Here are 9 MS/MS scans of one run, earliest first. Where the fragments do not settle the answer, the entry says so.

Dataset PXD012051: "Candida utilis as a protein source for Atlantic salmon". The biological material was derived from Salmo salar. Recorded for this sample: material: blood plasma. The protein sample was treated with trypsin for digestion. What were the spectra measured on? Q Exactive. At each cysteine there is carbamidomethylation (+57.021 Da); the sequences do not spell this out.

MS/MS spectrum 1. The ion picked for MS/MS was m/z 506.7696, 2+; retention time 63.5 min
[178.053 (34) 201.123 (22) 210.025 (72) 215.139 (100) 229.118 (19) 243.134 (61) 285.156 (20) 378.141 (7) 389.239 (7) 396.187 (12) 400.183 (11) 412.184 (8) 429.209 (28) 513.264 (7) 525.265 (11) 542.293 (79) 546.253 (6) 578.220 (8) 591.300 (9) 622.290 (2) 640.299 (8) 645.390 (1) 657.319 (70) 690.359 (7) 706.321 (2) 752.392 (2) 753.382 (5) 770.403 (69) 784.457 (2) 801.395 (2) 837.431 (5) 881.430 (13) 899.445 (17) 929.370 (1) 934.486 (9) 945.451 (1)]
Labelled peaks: y4 (429.21); y5 (542.29); y6 (657.32); y7 (770.40); y8 (899.45); b2 (243.13); y4-NH3 (412.18); y5-NH3 (525.27); y6-NH3 (640.30); y7-H2O (752.39); y7-NH3 (753.38); y8-H2O (881.43); a2 (215.14); ID-CO internal (201.12); ID internal (229.12); LN[Ammonia-loss]GQ internal (396.19)
Interpretation: LEIDLN[Ammonia-loss]GQK (low) / LEIDLNGQ[Ammonia-loss]K (very low)
The doubt is over which residue is modified.

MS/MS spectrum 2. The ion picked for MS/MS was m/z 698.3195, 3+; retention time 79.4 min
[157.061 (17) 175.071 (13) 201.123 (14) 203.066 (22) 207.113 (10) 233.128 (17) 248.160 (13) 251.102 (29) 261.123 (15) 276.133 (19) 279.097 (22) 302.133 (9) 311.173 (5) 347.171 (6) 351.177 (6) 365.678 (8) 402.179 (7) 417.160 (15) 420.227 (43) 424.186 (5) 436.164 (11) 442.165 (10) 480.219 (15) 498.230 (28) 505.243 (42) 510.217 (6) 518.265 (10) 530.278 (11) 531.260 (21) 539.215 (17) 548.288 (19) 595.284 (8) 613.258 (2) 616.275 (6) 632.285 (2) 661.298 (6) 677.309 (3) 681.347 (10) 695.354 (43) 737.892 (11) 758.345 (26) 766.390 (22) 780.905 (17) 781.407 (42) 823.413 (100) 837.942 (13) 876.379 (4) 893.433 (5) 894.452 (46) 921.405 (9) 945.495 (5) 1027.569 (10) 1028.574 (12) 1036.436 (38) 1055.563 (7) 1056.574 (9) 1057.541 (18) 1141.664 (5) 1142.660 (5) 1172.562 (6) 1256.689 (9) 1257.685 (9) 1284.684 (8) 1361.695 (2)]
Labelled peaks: y3 (420.23); y4 (548.29); y5 (695.35); y6 (766.39); y7 (823.41); y8 (894.45); b4 (498.23); b5 (595.28); b6 (758.35); b7 (921.41); b8 (1036.44); y4-H2O (530.28); y4-NH3 (531.26); b3-H2O (351.18); b4-H2O (480.22); PY-CO internal (233.13); YD-CO internal (251.10); PY internal (261.12); FQ internal (276.13); YD internal (279.10); AFQ internal (347.17); QCL internal (402.18); PYY internal (424.19); FQC internal (436.16); PYYD internal (539.22)
Interpretation: SH[Oxidation]KEPYYDYAGAFQCLK (very low)

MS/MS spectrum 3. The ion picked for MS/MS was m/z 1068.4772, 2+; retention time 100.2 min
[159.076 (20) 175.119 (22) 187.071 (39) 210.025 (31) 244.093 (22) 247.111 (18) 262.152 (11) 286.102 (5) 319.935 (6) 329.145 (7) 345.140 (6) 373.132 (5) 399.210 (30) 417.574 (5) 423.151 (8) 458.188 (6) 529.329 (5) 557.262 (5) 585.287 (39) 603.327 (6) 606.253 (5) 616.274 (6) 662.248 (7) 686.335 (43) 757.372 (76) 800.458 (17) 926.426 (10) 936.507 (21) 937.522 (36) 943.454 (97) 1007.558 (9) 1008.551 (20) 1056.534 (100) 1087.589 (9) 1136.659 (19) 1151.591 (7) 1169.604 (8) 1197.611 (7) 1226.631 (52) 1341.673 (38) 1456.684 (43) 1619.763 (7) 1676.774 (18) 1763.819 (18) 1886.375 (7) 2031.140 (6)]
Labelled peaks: y1 (175.12); y2 (262.15); y3 (399.21); y4 (585.29); y5 (686.34); y6 (757.37); y7 (943.45); y8 (1056.53); y9 (1169.60); y10 (1226.63); y11 (1341.67); y12 (1456.68); y13 (1619.76); y14 (1676.77); y15 (1763.82); b2 (187.07); b3 (244.09); b4 (373.13); y7-NH3 (926.43); y9-H2O (1151.59); b7-H2O (662.25); a2 (159.08); a4 (345.14); SGYD internal (423.15)
Interpretation: DAGESGYDN[Deamidated]GIIWATWHSR (very high)
Precursor mass error: +2.5 ppm
Intensity explained: 74%
Bond coverage: 17 of 18
Order not fixed by the main ion series: D1-A2

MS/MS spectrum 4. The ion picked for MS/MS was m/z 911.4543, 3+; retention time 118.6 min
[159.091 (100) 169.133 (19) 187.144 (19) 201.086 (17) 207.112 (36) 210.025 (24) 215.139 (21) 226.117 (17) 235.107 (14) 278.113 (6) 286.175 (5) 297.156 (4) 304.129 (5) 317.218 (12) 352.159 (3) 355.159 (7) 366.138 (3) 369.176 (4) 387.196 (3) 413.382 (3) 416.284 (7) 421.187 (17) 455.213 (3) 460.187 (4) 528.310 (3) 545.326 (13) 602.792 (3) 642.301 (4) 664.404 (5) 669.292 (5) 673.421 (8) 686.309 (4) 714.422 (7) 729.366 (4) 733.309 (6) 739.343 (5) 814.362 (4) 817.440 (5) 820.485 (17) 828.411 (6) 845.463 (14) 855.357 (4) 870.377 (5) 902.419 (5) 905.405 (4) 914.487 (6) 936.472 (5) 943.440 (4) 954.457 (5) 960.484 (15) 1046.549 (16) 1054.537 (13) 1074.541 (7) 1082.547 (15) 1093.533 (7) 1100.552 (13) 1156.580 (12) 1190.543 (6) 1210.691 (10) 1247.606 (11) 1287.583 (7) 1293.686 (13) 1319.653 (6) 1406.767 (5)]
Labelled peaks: y3 (317.22); y4 (416.28); y5 (545.33); y6 (673.42); y7 (820.49); y10 (1210.69); y18^2+ (1054.54); y20^2+ (1156.58); b2 (235.11); b3 (421.19); y5-NH3 (528.31); y12-H2O (1406.77); y19-NH3^2+ (1074.54); a2 (207.11); YN internal (278.11); imm(W) (159.09)
Interpretation: SFWFGPNNDKN[Deamidated]DVYNIFKEVGIK (very low) / SFWFGPNNDKNDVYNIFKEVGIK with an M+1 precursor (very low) / SFWFGPNN[Deamidated]DKNDVYNIFKEVGIK (very low) / SFWFGPN[Deamidated]NDKNDVYNIFKEVGIK (very low)
The 1 Da shift has two readings: isotope or deamidation.
Protein match: Alpha-2-macroglobulin isoform X1 (LOC106612540, A0ABM3FAX4)

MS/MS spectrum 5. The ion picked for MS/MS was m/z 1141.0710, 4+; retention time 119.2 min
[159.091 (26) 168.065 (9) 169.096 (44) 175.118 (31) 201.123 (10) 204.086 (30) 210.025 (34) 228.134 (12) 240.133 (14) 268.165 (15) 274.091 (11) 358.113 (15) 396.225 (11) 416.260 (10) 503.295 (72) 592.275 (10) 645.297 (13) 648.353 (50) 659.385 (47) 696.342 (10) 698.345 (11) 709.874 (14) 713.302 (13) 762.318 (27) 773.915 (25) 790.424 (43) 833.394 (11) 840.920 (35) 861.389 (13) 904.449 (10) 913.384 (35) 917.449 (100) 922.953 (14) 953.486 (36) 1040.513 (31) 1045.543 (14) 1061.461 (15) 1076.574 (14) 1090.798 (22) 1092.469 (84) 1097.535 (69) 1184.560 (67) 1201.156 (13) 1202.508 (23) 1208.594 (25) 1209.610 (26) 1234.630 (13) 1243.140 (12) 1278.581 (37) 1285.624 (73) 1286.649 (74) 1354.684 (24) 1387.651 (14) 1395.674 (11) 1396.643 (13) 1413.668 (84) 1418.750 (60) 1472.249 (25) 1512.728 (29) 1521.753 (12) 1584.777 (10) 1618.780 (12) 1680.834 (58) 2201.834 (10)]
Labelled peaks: y1 (175.12); y5 (648.35); y8 (917.45); y9 (1045.54); y10 (1208.59); y12 (1418.75); y12^2+ (709.87); y13^2+ (773.92); y23^2+ (1354.68); b7 (762.32); b8 (861.39); b10 (1061.46); b13 (1387.65); b23^2+ (1278.58); a8 (833.39)
Interpretation: AEFGGYHVAEQVVMVSFHSGYIFIQTDKPLYKPGDTVLCR with an M+2 precursor (moderate) / AEFGGYHVAEQVVMVSFHSGYIFIQ[Deamidated]TDKPLYKPGDTVLCR with an M+1 precursor (very low)
The 1 Da shift has two readings: isotope or deamidation.
Protein match: Venom factor isoform X1 (LOC106592053, A0ABM3DZ83)

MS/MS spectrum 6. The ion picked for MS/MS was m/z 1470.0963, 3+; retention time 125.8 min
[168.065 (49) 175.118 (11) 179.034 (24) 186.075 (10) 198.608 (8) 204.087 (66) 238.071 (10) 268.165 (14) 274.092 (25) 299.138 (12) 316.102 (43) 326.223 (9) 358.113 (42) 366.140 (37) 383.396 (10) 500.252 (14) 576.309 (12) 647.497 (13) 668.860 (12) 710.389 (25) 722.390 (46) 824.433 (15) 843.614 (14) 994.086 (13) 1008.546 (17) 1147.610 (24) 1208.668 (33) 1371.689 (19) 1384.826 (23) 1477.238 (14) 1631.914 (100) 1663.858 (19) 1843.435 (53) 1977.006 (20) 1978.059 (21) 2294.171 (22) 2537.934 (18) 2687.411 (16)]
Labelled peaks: y1 (175.12); y4 (500.25); y6 (710.39); y7 (824.43); y9 (1008.55); y11 (1208.67); y15 (1631.91); y22^2+ (1147.61); y26^2+ (1371.69); y31^2+ (1663.86); y34^2+ (1843.44); y37^2+ (1977.01); b6 (722.39); a2 (299.14); PGL internal (268.17)
Interpretation: YYKPGLPFDIMIQVGFQ[Deamidated]DGSPAHNVPVQVSLLANPITSHR with an M+1 precursor (moderate) / YYKPGLPFDIMIQVGFQDGSPAHN[Deamidated]VPVQVSLLANPITSHR with an M+1 precursor (very low) / YYKPGLPFDIMIQ[Deamidated]VGFQDGSPAHNVPVQVSLLANPITSHR with an M+1 precursor (very low)
Protein match: Venom factor isoform X1 (LOC106592053, A0ABM3DZ83)

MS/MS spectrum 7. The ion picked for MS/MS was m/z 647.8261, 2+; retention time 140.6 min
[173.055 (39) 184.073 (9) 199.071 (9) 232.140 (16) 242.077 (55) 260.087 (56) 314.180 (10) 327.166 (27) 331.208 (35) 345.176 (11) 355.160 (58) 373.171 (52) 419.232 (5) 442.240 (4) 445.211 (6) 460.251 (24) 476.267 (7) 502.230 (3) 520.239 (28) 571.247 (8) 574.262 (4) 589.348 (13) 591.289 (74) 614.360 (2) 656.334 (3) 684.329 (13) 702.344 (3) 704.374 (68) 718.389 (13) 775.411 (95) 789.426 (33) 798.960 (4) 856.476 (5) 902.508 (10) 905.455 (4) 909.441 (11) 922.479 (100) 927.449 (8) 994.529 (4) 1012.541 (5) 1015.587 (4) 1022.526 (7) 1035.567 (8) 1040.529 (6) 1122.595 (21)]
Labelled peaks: y2 (232.14); y3 (331.21); y4 (460.25); y7 (775.41); y8 (922.48); y9 (1035.57); y10 (1122.60); b1 (173.06); b2 (260.09); b3 (373.17); b4 (520.24); y3-NH3 (314.18); y4-H2O (442.24); y5-NH3 (574.26); y8-NH3 (905.46); b2-H2O (242.08); b3-H2O (355.16); b4-H2O (502.23); a3 (345.18); AIME internal (445.21)
Interpretation: [Carbamyl]-ESLFAIMEVGR (high)
Precursor mass error: -0.8 ppm
Intensity explained: 64%
Bond coverage: 7 of 10
Protein match: Alpha-2-HS-glycoprotein 2 (ahsg2, A0A1S3R078)
Order not fixed by the main ion series: A5-M7, G10-R11

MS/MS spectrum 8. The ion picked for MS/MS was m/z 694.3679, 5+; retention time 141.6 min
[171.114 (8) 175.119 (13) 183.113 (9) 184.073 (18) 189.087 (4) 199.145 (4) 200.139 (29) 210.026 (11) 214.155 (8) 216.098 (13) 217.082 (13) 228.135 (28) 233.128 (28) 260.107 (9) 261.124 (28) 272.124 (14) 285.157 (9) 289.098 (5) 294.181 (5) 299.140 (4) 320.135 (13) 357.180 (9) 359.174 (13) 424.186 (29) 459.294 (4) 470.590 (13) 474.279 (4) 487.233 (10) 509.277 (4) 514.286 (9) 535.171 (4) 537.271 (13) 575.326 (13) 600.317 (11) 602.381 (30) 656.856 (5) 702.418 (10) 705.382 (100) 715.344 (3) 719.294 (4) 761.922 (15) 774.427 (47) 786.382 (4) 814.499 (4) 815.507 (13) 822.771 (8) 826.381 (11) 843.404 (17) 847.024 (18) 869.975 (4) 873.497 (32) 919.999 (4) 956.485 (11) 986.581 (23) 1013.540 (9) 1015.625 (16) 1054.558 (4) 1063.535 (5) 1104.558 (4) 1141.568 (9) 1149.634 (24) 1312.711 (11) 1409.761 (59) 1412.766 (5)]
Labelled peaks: y1 (175.12); y3 (474.28); y4 (602.38); y6 (774.43); y7 (873.50); y8 (986.58); y9 (1149.63); y9^2+ (575.33); y10 (1312.71); y10^2+ (656.86); y11 (1409.76); y11^2+ (705.38); y11^3+ (470.59); y12^2+ (761.92); y15^2+ (920.00); b2 (228.14); b3 (359.17); b4 (487.23); b5 (600.32); b6 (715.34); b7 (786.38); b8 (843.40); b9 (956.49); b11 (1141.57); b8-NH3 (826.38); a2 (200.14); GL internal (171.11); TS internal (189.09); VV internal (199.15); SQ internal (216.10); TD internal (217.08); PY-CO internal (233.13); MQ internal (260.11); PY internal (261.12); VGD internal (272.12); GQV internal (285.16); QID internal (357.18); PYY internal (424.19); IPYY internal (537.27)
Interpretation: NLMQIDAGLGQVVATDTSQIPYYLVGDKWIR with an M+3 precursor (very high)
Intensity explained: 79%
Bond coverage: 20 of 30
Order not fixed by the main ion series: N1-L2, G10-Q11, V12-D16, T17-Q19, G26-D27, W29-I30

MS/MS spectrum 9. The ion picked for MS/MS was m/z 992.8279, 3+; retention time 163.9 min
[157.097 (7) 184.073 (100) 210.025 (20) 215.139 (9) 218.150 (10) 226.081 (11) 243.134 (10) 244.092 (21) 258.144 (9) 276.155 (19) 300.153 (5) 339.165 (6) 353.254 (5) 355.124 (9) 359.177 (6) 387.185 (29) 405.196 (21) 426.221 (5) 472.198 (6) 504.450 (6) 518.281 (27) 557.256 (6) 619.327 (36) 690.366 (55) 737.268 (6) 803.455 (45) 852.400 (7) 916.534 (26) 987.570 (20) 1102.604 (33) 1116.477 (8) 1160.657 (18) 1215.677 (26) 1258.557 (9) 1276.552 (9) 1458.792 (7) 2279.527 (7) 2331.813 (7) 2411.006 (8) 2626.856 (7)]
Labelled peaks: y2 (276.16); y3 (405.20); y4 (518.28); y5 (619.33); y6 (690.37); y7 (803.46); y8 (916.53); y9 (987.57); y10 (1102.60); y11 (1215.68); b2 (157.10); y2-H2O (258.14); y3-H2O (387.19); b11-H2O (1116.48); b13-H2O (1258.56); TI internal (215.14); LE internal (243.13); DQ internal (244.09); LDA internal (300.15)
Interpretation: GVSN[Deamidated]GTNFDQIAALENELDALIATIEEK (low) / GVSNGTN[Deamidated]FDQIAALENELDALIATIEEK (very low) / GVSNGTNFDQIAALEN[Deamidated]ELDALIATIEEK (very low)
Protein match: Leucine-rich repeat-containing protein DDB_G0290503 isoform X1 (LOC106569441, A0ABM3CUI0)